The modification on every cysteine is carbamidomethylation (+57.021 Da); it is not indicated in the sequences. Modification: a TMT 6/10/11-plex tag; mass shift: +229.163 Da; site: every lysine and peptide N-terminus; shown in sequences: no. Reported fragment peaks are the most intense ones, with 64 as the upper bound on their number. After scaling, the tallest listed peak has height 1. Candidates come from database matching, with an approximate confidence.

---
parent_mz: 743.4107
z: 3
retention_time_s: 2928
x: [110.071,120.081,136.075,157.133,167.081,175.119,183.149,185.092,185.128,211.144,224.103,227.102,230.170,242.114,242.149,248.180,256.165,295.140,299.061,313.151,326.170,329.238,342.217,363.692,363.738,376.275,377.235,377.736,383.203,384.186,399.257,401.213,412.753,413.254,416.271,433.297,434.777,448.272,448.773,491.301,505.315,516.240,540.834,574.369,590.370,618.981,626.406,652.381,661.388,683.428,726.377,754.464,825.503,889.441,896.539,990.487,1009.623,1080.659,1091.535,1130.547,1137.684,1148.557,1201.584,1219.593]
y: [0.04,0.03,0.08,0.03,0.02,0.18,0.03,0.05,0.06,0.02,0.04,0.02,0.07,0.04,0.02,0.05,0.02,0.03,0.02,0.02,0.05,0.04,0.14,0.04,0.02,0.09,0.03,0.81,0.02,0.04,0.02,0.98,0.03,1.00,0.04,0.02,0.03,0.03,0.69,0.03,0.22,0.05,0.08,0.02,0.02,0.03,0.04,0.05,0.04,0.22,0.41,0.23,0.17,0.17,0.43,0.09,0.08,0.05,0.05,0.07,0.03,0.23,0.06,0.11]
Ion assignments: 175.12: y1+ | 401.21: y3+ | 516.24: y4+ | 726.38: y6+ | 363.69: y6++ | 889.44: y7+ | 990.49: y8+ | 1091.54: y9+ | 1148.56: y10+ | 1219.59: y11+ | 329.24: b1+ | 416.27: b2+ | 626.41: b4+ | 683.43: b5+ | 754.46: b6+ | 825.50: b7+ | 896.54: b8+ | 1009.62: b9+ | 1080.66: b10+ | 1137.68: b11+ | 383.20: y3-H2O+ | 384.19: y3-NH3+ | 1130.55: y10-H2O+ | 1201.58: y11-H2O+ | 157.13: int AL-CO | 167.08: int SP-H2O | 183.15: int PL-CO | 185.09: int SP | 185.13: int AL | 211.14: int PL | 227.10: int PE | 242.15: int LGA | 256.17: int AAL | 326.17: int PID | 136.08: Y immonium | 230.17: tag ion
Putative peptide: VSPLGAAALAGTTYPIDPER
P(correct): 99%
Elemental formula: C97[13C]4H163N24[15N]O31; Calculated monoisotopic mass: 2227.2051 Da; Intensity explained: 54%; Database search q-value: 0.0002; Source protein: Argininosuccinate lyase (argH, A0ABX6NEH3); Location: 196-215

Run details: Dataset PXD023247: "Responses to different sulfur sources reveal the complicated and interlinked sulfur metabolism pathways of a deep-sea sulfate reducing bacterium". The sample was prepared from Oceanidesulfovibrio marinus. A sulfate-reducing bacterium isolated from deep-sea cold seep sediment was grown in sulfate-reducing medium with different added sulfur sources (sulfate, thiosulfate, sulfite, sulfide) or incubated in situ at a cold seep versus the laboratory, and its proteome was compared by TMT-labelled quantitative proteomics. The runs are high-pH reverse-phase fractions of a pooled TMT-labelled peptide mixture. Conditions of this sample: run type: fraction series; strain: CS1; material: cells. Cleavage enzyme: trypsin. Instrument and fragmentation method: Q Exactive Plus, HCD.